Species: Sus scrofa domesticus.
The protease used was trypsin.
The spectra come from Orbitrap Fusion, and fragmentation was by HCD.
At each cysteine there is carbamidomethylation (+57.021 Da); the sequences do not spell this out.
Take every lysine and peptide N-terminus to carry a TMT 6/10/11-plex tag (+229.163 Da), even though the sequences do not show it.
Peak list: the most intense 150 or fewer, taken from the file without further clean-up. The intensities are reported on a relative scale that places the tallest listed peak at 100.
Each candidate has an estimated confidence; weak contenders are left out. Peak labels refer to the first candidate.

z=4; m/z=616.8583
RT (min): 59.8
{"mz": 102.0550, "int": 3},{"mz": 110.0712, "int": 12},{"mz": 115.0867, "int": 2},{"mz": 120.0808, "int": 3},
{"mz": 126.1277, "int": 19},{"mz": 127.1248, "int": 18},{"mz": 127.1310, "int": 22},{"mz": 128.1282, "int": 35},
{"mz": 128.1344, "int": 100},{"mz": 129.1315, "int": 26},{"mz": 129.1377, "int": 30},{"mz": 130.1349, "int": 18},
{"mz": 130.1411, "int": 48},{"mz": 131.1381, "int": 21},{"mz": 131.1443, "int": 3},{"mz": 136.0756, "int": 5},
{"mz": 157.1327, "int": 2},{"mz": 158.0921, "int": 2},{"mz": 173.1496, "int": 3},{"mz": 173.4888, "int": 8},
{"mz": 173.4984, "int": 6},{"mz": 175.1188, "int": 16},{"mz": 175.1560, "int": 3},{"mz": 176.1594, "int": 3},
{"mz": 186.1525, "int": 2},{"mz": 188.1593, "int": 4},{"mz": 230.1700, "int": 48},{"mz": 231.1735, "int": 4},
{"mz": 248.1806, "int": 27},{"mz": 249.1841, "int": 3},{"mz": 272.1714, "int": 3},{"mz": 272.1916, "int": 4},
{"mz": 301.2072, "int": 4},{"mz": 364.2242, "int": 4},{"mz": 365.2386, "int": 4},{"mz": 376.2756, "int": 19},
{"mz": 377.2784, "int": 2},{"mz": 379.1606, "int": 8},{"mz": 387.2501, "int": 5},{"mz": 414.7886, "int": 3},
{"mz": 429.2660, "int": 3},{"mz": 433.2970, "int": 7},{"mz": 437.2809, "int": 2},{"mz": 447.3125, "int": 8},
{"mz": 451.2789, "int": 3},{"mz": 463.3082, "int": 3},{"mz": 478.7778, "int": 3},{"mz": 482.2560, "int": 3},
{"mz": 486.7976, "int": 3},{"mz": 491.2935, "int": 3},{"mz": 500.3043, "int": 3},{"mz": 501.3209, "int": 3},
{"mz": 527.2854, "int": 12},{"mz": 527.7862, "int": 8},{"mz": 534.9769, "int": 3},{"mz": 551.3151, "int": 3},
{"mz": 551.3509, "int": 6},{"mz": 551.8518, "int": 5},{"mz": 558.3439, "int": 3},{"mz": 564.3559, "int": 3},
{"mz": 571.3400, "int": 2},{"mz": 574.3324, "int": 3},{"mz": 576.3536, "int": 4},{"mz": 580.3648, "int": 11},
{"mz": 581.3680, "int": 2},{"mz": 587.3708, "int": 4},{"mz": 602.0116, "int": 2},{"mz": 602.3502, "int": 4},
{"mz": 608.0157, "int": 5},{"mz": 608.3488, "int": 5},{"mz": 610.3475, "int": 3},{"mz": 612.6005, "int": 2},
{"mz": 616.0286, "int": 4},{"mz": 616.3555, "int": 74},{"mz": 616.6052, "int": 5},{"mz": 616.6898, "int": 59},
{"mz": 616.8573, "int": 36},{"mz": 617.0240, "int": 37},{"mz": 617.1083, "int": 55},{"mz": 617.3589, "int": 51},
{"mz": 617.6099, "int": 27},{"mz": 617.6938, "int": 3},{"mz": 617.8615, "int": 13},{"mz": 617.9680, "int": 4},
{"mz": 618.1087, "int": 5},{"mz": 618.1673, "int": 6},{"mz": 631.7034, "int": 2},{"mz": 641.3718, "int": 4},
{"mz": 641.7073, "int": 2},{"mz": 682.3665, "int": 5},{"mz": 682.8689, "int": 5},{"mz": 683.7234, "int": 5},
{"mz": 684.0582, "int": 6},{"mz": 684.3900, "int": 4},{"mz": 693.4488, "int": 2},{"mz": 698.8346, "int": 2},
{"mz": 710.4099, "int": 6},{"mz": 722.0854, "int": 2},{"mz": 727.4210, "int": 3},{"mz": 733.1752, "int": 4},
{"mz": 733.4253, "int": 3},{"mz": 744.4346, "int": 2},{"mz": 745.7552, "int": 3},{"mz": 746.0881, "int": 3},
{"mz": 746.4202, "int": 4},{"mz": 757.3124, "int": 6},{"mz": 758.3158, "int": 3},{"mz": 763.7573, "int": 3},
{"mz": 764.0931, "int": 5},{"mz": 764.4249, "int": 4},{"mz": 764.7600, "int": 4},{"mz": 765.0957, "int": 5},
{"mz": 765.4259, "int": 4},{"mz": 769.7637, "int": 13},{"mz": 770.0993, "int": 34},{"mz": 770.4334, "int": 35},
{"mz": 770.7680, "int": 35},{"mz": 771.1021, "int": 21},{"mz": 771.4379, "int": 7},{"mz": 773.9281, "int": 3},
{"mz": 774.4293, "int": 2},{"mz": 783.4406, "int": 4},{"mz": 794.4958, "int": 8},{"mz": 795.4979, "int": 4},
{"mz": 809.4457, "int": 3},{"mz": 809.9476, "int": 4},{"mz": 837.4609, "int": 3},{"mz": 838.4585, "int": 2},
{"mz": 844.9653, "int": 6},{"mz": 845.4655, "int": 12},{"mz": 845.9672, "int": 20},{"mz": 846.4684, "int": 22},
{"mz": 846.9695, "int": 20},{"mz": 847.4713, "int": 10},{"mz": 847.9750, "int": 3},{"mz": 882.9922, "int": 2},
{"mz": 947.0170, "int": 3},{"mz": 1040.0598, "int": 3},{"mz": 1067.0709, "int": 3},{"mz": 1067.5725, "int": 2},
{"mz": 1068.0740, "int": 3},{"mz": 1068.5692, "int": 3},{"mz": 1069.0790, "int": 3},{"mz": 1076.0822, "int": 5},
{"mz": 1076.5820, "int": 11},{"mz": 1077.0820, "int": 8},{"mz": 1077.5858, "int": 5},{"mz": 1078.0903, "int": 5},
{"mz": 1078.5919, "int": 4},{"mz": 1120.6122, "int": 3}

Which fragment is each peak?
102.0550 is imm E | 120.0808 is imm F | 126.1277 is reporter ion | 127.1248 is reporter ion | 127.1310 is reporter ion | 128.1282 is reporter ion | 128.1344 is reporter ion | 129.1315 is reporter ion | 129.1377 is reporter ion | 130.1349 is reporter ion | 130.1411 is reporter ion | 131.1381 is reporter ion | 131.1443 is reporter ion | 158.0921 is y1-NH3 | 175.1188 is y1 | 230.1700 is intact tag | 231.1735 is intact tag isotope | 387.2501 is b3^2+ | 451.2789 is b4^2+ | 486.7976 is b5^2+ | 551.3151 is b6^2+ | 551.3509 is y7^2+ | 551.8518 is y7^2+ isotope | 574.3324 is b9^3+ | 608.0157 is b10^3+ | 608.3488 is b10^3+ isotope | 612.6005 is p-NH3^4+ | 616.8573 is p^4+ | 617.1083 is p^4+ isotope | 617.3589 is p^4+ 2nd isotope | 617.6099 is p^4+ 3rd isotope | 682.3665 is b8^2+ | 682.8689 is b8^2+ isotope | 683.7234 is b12^3+ | 684.0582 is b12^3+ isotope | 684.3900 is b12^3+ 2nd isotope | 744.4346 is y6 | 773.9281 is y11-NH3^2+ | 774.4293 is y11-NH3^2+ isotope | 837.4609 is y12-H2O^2+

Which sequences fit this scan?
GKEQAEFDKTVQLQR
Assignment confidence: very high

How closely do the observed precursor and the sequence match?
Taking 616.8586 as the calculated m/z, the error equals -0.5 ppm.

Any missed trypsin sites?
2 missed: after K2 and K9.